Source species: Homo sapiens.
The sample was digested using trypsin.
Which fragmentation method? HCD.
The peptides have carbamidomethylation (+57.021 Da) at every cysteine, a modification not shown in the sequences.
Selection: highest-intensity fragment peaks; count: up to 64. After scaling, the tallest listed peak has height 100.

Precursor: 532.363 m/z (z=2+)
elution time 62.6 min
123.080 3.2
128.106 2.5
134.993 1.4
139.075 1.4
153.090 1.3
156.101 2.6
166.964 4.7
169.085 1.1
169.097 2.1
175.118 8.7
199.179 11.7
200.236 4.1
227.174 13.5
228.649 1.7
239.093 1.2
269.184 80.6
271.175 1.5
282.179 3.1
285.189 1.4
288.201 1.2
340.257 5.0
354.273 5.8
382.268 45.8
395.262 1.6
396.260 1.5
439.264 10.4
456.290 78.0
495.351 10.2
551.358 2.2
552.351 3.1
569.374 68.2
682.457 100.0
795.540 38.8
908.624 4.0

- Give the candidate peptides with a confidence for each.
  (+42.01)-LLLLLPALR (high)

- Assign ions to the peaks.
  175.118 → y1
288.201 → y2
456.290 → y4
228.649 → y4²⁺
569.374 → y5
285.189 → y5²⁺
682.457 → y6
795.540 → y7
908.624 → y8
156.101 → b1
269.184 → b2
382.268 → b3
495.351 → b4
271.175 → y2-NH3
439.264 → y4-NH3
552.351 → y5-NH3
128.106 → a1
354.273 → a3
169.097 → int(PA)
199.179 → int(LL-CO)
227.174 → int(LL)
282.179 → int(LPA)
340.257 → int(LLL)
395.262 → int(LLPA)

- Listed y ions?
  y1, y2, y4, y5, y6, y7 and y8.

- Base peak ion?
  m/z 682.457, ion y6, the last 6 residues (LLPALR), charge 1+.

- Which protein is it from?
  Nuclear receptor subfamily 2 group E member 1 (NR2E1, Q9Y466), residues 343 to 351.

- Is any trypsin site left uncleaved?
  Missed sites: 0.